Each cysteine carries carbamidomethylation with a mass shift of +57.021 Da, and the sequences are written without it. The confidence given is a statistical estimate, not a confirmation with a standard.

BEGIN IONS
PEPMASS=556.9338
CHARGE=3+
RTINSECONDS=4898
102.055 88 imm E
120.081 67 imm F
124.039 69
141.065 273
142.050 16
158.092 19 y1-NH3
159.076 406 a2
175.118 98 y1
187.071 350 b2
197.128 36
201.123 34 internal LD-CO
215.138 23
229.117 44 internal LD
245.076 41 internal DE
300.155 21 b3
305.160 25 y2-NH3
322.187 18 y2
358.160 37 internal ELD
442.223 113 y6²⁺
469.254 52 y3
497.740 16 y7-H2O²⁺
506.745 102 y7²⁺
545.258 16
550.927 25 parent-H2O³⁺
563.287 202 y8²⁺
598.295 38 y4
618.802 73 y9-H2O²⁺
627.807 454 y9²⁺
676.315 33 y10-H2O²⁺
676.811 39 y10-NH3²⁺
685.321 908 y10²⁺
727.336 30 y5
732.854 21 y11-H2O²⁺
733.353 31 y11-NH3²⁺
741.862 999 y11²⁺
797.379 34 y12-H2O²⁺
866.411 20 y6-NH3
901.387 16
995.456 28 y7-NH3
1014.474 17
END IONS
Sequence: GELDELEREEFFR, 99%
Mods: none
Share of listed intensity explained: 91%
Bonds covered: 11 of 12
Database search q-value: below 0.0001
Observed mass: 1667.780 Da

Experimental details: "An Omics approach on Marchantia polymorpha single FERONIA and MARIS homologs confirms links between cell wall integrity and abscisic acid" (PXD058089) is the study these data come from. The sample was prepared from Marchantia polymorpha. Digestion was done with trypsin. The spectra come from Q Exactive Plus, and fragmentation was by HCD.